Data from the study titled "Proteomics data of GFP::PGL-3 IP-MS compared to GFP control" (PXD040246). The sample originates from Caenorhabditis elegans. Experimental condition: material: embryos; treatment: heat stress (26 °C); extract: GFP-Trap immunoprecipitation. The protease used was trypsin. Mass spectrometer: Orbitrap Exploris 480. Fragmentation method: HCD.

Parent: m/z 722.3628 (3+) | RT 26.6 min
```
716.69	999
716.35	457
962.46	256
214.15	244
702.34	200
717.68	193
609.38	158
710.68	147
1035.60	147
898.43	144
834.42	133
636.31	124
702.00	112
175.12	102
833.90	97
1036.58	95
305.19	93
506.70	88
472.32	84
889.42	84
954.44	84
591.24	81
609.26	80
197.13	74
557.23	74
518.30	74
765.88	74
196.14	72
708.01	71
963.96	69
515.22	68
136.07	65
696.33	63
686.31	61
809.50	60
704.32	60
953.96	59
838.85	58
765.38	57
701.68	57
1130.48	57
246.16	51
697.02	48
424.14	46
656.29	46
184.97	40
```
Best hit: QIQEHEQNTPETVHLIAR with a sodium ion in place of a proton (+21.982 Da); the site is not settled - good
Observed mass: 2164.067 Da
Ion assignments: y1 175.12; a2 214.15; y2 246.16; y5++ 305.19; y4 472.32; b8-NH3++ 506.70; b8++ 515.22; y9++ 518.30; b9-NH3++ 557.23; y5 609.38; b5 636.31; precursor-H2O+++ 716.35; precursor-NH3+++ 716.69; y13++ 765.38; y13++ iso1 765.88; y7 809.50; y14++ 833.90; b14-NH3++ 838.85; y15++ 898.43; y16-NH3++ 953.96; y16++ 962.46; y9 1035.60; b9 1130.48